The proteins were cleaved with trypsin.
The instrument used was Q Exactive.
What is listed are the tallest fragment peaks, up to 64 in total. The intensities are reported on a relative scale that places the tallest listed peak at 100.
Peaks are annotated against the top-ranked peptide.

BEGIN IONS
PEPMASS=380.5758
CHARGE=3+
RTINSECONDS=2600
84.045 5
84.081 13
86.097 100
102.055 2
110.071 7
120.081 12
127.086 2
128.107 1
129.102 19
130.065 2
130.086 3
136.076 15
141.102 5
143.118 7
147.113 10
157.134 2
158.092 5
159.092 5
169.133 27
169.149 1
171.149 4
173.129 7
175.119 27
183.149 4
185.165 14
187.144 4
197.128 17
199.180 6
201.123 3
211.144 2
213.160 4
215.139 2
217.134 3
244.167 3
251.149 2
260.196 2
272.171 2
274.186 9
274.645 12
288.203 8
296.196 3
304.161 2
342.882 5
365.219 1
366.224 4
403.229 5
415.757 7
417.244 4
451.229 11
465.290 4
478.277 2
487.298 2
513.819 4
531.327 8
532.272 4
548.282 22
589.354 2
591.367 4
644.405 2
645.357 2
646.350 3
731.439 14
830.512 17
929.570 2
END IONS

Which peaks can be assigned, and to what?
175.119 y1+ +R
274.186 y2+ +V
403.229 y3+ +E
531.327 y4+ +K
644.405 y5+ +I
731.439 y6+ +S
366.224 y6++
830.512 y7+ +V
415.757 y7++
929.570 y8+ +V
465.290 y8++
513.819 y9++ +P
342.882 y9+++
211.144 b2+ +IP
158.092 y1-NH3+
183.149 a2+
169.133 internal PV-CO
173.129 internal SI-CO
197.128 internal PV
201.123 internal SI
296.196 internal PVV
84.045 immonium E-H2O
84.081 immonium K-NH3
86.097 immonium L/I
102.055 immonium E

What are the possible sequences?
IPVVSIKEVR (99%)